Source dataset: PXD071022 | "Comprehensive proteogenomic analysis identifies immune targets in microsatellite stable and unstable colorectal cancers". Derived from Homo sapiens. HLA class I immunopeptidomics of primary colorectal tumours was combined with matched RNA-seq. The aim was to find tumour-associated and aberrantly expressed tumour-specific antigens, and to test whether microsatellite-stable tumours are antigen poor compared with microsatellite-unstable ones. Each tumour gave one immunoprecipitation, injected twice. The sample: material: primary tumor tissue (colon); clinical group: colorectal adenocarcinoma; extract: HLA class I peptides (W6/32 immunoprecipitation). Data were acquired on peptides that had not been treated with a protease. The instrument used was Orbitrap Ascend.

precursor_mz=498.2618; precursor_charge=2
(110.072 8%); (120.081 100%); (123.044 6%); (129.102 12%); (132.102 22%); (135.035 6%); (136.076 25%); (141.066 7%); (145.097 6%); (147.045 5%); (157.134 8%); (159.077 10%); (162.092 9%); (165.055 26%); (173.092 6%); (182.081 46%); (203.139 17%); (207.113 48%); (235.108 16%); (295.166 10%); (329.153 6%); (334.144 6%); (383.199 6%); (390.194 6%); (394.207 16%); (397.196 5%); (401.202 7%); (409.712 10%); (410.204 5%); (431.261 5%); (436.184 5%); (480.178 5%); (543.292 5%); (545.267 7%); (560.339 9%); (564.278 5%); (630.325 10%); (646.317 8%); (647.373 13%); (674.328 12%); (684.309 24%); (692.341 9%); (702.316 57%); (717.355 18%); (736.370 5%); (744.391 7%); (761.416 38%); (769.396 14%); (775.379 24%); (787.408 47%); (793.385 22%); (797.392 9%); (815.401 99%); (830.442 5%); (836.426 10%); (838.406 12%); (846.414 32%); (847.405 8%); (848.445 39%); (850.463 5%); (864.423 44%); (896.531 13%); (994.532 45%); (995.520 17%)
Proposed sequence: FSNSKQTAI
Est. probability: 0.99
Other possibilities: none close
Mods: none | Chemical formula: C43H70N12O15 | Mass error: +0.7 ppm | Protein: Ubiquitin-associated protein 2-like (UBAP2L, Q14157) | Protein positions: 316-324 | Protein's organism: Homo sapiens | Residues whose order the peaks leave open: none
Fragment assignments:
| m/z | ion |
|---|---|
| 132.10 | y1 |
| 203.14 | y2 |
| 560.34 | y5 |
| 647.37 | y6 |
| 761.42 | y7 |
| 848.45 | y8 |
| 235.11 | b2 |
| 436.18 | b4 |
| 564.28 | b5 |
| 692.34 | b6 |
| 793.39 | b7 |
| 397.20 | b7^2 |
| 864.42 | b8 |
| 744.39 | y7-NH3 |
| 830.44 | y8-H2O |
| 674.33 | b6-H2O |
| 775.38 | b7-H2O |
| 846.41 | b8-H2O |
| 207.11 | a2 |
| 836.43 | a8 |
| 995.52 | p |
| 145.10 | internal TA-CO |
| 173.09 | internal TA |
| 120.08 | imm(F) |